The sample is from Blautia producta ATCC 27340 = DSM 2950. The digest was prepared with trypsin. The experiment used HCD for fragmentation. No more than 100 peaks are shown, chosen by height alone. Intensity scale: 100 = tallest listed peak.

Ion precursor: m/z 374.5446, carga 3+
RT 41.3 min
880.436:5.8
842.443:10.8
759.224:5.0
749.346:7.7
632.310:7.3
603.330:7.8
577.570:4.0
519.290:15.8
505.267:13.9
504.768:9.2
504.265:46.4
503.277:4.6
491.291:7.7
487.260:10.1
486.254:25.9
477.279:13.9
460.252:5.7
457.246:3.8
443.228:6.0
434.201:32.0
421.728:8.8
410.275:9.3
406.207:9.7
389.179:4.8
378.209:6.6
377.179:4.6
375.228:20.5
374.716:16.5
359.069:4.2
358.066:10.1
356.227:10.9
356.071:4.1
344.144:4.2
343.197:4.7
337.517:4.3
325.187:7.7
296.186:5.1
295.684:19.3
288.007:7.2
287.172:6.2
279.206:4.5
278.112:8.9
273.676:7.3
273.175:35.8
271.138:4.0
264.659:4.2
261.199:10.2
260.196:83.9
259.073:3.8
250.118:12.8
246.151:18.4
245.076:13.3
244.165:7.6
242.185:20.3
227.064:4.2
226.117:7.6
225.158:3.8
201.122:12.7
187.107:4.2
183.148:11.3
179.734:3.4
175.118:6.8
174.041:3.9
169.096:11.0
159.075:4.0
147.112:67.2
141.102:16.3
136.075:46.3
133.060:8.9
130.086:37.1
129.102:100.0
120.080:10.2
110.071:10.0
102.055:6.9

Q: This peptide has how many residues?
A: It contains 9 residues.

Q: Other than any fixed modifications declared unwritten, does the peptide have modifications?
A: No, nothing to report.

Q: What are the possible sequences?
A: IKNYVEDLK, very strong

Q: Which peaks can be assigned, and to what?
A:
102.055 imm E
129.102 y1-H2O
130.086 y1-NH3
136.075 imm Y
147.112 y1
225.158 b2-NH3
227.064 internal ED-H2O
242.185 b2
245.076 internal ED
250.118 internal NY-CO
260.196 y2
261.199 y2+i
278.112 internal NY
344.144 internal VED
356.227 b3
377.179 internal NYV
406.207 internal KNY
486.254 y4-H2O
487.260 y4-H2O+i
504.265 y4
505.267 y4+i
519.290 b4
603.330 y5
880.436 y7

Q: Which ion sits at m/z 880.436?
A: m/z 880.436 corresponds to y7, i.e. the last 7 residues (NYVEDLK), charge 1+.

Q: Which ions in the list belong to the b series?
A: b2, b3 and b4.

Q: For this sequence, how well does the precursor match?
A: Computed m/z 374.5449, giving -0.8 ppm error.

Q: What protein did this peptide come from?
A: Large ribosomal subunit protein uL29 (rpmC, A0ABX6JFJ2), residues 3 to 11.